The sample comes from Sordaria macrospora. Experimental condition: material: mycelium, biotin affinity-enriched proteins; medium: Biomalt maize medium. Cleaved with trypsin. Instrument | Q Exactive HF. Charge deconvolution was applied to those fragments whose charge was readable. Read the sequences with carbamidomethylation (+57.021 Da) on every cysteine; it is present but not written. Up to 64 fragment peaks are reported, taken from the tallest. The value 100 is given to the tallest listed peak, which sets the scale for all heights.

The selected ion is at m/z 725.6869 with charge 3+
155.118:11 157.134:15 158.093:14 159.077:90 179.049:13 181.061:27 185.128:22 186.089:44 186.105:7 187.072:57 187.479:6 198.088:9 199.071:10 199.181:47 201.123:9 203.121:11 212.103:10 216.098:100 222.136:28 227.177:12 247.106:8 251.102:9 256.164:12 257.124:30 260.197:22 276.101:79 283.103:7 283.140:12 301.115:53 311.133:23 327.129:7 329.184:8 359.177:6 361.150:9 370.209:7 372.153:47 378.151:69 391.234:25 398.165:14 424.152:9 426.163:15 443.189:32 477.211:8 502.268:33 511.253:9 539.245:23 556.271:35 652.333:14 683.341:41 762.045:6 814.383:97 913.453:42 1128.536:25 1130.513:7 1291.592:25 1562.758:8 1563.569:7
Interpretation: DANAALLSQYSQVMYT[Formyl]MLK
Probability: 0.90
PTMs: formylation on T16; Mass error: +0.0 ppm; Intensity explained: 73%; Backbone bonds with an ion: 12 of 18; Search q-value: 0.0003; Taxon: Sordaria macrospora; Measured neutral mass: 2174.039 Da; Order taken from the database: D1-A2, L7-Q9, S11-Q12, Y15-T16, L18-K19
What each peak is: internal AL-CO (157.134); internal AN-CO (158.093); a2 (159.077); internal AL (185.128); internal AN (186.089); b2 (187.072); internal SQ-H2O (198.088); internal LL-CO (199.181); internal LS (201.123); internal SQ (216.098); internal LL (227.177); internal YS (251.102); internal AAL (256.164); internal ANA (257.124); y2 (260.197); b3-H2O (283.103); b3 (301.115); internal LSQ (329.184); internal QVM (359.177); internal NAAL (370.209); b4 (372.153); y3 (391.234); internal MYT[Formyl] (424.152); b5-NH3 (426.163); b5 (443.189); y4-H2O (502.268); b6-NH3 (539.245); b6 (556.271); b7-NH3 (652.333); y5 (683.341); y6 (814.383); y7 (913.453); y9 (1128.536); y10 (1291.592)